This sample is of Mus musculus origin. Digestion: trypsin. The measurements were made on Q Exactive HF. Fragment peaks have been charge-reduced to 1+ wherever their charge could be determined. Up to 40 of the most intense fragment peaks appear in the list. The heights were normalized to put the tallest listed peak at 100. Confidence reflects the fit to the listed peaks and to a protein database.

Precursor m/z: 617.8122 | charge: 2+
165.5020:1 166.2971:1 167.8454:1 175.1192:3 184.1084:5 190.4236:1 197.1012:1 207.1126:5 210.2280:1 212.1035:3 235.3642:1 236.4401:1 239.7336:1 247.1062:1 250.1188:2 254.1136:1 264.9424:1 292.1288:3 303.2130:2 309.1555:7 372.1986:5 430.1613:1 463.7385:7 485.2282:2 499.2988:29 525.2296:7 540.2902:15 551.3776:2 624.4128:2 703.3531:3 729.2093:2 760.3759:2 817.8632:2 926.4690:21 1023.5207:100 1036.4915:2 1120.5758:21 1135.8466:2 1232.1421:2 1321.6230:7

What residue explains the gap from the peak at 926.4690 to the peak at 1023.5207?
The spacing of 97.0517 matches proline (P), whose residue mass is 97.0528.

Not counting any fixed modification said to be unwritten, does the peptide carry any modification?
None to report.

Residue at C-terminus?
R (arginine).

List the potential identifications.
NPPPNTDPNLR, firm

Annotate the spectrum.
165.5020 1 n/a
166.2971 1 n/a
167.8454 1 n/a
175.1192 3 y1
184.1084 5 a2
190.4236 1 n/a
197.1012 1 n/a
207.1126 5 n/a
210.2280 1 n/a
212.1035 3 b2
235.3642 1 n/a
236.4401 1 n/a
239.7336 1 n/a
247.1062 1 n/a
250.1188 2 n/a
254.1136 1 n/a
264.9424 1 n/a
292.1288 3 b3-NH3
303.2130 2 n/a
309.1555 7 b3
372.1986 5 n/a
430.1613 1 n/a
463.7385 7 y8(2+)
485.2282 2 n/a
499.2988 29 y4
525.2296 7 internal-PPNTD
540.2902 15 n/a
551.3776 2 n/a
624.4128 2 n/a
703.3531 3 n/a
729.2093 2 n/a
760.3759 2 n/a
817.8632 2 n/a
926.4690 21 y8
1023.5207 100 y9
1036.4915 2 n/a
1120.5758 21 y10
1135.8466 2 n/a
1232.1421 2 n/a
1321.6230 7 n/a